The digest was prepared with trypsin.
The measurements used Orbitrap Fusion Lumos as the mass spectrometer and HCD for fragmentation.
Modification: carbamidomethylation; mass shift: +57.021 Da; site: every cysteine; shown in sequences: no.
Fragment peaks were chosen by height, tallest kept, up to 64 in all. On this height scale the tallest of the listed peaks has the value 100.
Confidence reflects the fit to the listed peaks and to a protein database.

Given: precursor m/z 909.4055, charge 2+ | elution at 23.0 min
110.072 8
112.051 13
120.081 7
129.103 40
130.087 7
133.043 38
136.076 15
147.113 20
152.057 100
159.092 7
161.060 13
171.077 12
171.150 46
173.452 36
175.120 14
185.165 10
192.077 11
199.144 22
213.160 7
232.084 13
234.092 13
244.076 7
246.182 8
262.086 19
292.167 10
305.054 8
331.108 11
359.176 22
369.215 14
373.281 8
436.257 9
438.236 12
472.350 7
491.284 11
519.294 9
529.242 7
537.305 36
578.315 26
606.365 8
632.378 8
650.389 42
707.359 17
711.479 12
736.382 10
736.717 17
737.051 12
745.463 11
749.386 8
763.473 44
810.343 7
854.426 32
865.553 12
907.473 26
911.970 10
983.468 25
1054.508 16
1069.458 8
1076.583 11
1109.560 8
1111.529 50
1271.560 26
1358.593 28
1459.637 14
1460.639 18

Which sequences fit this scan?
VVCTSCGAEFESGSTVK
Match confidence: 0.99

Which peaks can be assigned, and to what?
1111.529 y11, 171.150 a2, 129.103 y1-18, 133.043 immonium C(cam), 854.426 y8, 1358.593 y13, 578.315 y6, 1271.560 y12, 983.468 y9, 359.176 b3, 199.144 b2, 147.113 y1, 1460.639 y14 M+1, 707.359 y7, 1054.508 y10, 1459.637 y14, 491.284 y5, 246.182 y2, 130.087 y1-17, 810.343 y15^2, 529.242 b5-18, 120.081 immonium F

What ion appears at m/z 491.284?
m/z 491.284 is labelled y5, which refers to the last 5 residues (GSTVK), charge 1+.

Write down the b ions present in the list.
b2 and b3.